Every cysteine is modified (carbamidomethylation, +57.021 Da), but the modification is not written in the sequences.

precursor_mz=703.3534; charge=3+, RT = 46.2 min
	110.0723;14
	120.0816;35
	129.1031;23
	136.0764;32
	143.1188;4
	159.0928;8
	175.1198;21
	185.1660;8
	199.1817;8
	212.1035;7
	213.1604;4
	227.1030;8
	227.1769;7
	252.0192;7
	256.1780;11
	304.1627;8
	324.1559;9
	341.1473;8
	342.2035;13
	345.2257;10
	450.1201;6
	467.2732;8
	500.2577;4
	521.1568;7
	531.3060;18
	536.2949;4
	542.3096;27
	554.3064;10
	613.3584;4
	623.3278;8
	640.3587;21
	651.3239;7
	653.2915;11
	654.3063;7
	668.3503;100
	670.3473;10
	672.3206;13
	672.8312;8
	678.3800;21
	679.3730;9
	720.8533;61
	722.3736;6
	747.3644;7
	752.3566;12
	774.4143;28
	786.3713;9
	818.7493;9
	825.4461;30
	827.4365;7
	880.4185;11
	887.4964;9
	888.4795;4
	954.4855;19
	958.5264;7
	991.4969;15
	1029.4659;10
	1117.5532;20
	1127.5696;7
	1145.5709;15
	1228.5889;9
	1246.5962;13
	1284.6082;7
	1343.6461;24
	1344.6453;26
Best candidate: RVPNSNPPEYEFFWGLR
Estimated confidence: very high, 99%
Mods: none
Molecular formula: C99H138N26O26
Monoisotopic mass: 2107.0276 Da
Error: +5.1 ppm
Taxon: Homo sapiens
Neutral mass: 2107.038 Da
Marked peaks:
  668.3503 b(6)
  720.8533 y(11)^2+
  120.0816 Imm-F
  136.0764 Imm-Y
  825.4461 y(6)
  1344.6453 y(10) iso1
  1343.6461 y(10)
  640.3587 a(6)
  678.3800 y(5)
  175.1198 y(1)
  1117.5532 y(8)
  954.4855 y(7)
  531.3060 y(4)
  991.4969 b(9)
  1246.5962 y(9)
  672.3206 y(10)^2+
  256.1780 b(2)
  554.3064 b(5)
  345.2257 y(3)
  1228.5889 y(9)-H2O
  324.1559 int(PPE)
  159.0928 Imm-W
  467.2732 b(4)
  227.1030 int(PE)
  212.1035 int(PN)
  651.3239 b(6)-NH3
  536.2949 b(5)-H2O

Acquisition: Origin (species): Homo sapiens. Spectra were acquired by HCD fragmentation.